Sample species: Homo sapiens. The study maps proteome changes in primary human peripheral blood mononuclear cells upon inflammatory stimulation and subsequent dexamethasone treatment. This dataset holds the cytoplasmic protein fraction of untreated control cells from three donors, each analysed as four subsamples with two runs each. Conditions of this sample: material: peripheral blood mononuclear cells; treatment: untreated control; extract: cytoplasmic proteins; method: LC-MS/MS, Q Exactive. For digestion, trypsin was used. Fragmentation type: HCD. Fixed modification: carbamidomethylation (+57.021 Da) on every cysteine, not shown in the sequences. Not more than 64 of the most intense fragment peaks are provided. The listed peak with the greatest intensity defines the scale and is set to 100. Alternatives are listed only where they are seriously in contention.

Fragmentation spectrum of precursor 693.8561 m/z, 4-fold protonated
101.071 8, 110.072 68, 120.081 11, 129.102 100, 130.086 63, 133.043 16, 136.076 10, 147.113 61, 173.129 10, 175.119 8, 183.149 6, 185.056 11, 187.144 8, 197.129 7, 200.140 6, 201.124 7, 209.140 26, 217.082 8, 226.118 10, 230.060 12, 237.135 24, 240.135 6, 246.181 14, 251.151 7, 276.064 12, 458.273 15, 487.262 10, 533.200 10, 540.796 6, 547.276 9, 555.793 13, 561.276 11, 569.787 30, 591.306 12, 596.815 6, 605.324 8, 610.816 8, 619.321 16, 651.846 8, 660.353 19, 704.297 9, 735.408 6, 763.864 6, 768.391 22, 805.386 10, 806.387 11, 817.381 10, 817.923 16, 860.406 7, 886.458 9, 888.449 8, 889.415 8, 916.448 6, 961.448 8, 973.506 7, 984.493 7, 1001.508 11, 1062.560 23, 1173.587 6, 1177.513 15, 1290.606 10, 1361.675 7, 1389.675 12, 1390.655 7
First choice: CDKEKNLLHVTDTGVGMTREELVK
Confidence in the match: 0.90
Precursor error: +0.3 ppm
Cleavages seen: 11 of 23
From protein: Endoplasmin (HSP90B1, P14625)
Species: Homo sapiens
Fragment assignments: 110.072: imm H, 129.102: y1-H2O, 130.086: y1-NH3, 133.043: a1, 147.113: y1, 173.129: internal VT-CO, 201.124: internal VT, 209.140: internal HV-CO, 217.082: internal TD, 237.135: internal HV, 246.181: y2, 251.151: internal LH, 276.064: b2, 533.200: b4, 561.276: b9-NH3(2+), 569.787: b9(2+), 591.306: y16(3+), 619.321: b10(2+), 651.846: y12-NH3(2+), 660.353: y12(2+), 768.391: y14(2+), 805.386: b21(3+), 806.387: b14(2+), 817.923: y15(2+), 886.458: y16(2+), 1001.508: b8, 1062.560: y9